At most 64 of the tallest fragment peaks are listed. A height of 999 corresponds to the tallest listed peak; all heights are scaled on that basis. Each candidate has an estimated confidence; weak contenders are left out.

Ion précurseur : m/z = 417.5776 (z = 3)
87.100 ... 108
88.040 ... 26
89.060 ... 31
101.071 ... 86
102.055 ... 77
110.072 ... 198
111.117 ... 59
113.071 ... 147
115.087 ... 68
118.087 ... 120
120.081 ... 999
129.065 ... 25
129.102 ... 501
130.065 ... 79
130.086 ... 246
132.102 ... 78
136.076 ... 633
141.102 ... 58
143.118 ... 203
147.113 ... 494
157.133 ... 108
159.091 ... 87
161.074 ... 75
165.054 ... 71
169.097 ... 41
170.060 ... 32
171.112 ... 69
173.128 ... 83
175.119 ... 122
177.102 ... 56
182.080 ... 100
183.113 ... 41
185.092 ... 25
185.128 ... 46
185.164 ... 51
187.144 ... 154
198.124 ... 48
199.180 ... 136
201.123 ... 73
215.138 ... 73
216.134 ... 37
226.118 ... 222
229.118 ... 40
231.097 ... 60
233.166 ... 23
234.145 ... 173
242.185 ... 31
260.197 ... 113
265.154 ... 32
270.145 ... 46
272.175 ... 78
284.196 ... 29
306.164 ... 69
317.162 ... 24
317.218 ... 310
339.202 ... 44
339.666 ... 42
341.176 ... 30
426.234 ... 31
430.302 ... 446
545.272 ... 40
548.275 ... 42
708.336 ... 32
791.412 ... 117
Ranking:
- (cam)-MKLDYILGLK (low, 60%)
- M(cam)KLDYILGLK (very low, 10%)
- MK(cam)LDYILGLK (very low, 5%)
- something unlisted (very low, 25%)
Peak labels (top candidate):
imm. Y: 136.076
y1-H2O: 129.102
y1: 147.113
y4: 430.302
y3: 317.218
y1-NH3: 130.086
y2: 260.197
a1: 161.074
b4: 545.272
b5: 708.336
y2-H2O: 242.185
int ILG: 284.196
imm. D: 88.040
b2: 317.162

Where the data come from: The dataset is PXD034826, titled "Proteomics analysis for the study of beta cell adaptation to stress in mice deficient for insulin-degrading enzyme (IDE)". This sample is of Mus musculus origin. The sample: strain: NOD; material: pancreatic islets. Enzyme used for proteolysis: trypsin. These spectra were measured on timsTOF. The peak lists were processed by MaxQuant, which moves fragments of known charge to their 1+ m/z.